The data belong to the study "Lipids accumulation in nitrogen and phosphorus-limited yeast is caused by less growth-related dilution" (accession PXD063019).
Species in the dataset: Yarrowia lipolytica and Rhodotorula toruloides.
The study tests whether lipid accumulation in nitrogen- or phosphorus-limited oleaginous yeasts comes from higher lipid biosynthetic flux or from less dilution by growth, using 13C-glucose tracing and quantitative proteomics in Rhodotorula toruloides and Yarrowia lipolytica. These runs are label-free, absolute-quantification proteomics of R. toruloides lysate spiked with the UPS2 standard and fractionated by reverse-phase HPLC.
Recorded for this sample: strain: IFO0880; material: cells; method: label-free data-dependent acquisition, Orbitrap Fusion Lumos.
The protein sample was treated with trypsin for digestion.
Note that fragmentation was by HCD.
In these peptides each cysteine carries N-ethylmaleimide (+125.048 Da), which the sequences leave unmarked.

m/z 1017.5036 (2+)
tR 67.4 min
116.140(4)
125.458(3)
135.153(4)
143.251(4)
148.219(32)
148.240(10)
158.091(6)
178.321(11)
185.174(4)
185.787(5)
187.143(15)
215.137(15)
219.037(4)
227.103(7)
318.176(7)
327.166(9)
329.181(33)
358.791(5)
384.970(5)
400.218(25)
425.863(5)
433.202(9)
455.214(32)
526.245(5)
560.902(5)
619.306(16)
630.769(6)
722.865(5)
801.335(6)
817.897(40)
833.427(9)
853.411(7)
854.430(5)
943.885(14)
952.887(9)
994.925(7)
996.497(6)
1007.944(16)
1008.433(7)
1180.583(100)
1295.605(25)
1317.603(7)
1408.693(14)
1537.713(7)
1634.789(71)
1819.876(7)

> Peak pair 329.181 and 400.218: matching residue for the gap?
That is a gap of 71.037, so it matches alanine (A) (residue mass 71.037).

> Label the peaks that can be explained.
| m/z | ion |
|---|---|
| 318.176 | y3+ +GNK |
| 433.202 | y4+ +D |
| 619.306 | y6+ +SV |
| 833.427 | y8+ +TL |
| 996.497 | y9+ +Y |
| 1180.583 | y11+ +PS |
| 1295.605 | y12+ +D |
| 1408.693 | y13+ +L |
| 1537.713 | y14+ +E |
| 1634.789 | y15+ +P |
| 817.897 | y15++ |
| 853.411 | y16++ +A |
| 1819.876 | y17+ +N |
| 215.137 | b2+ +TI |
| 329.181 | b3+ +N |
| 400.218 | b4+ +A |
| 854.430 | b8+ |
| 187.143 | a2+ |
| 227.103 | internal PE |
| 455.214 | internal PELD |

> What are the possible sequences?
TINAPELDPSYTLSVDGNK
Certainty: 99%

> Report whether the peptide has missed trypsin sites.
No missed sites.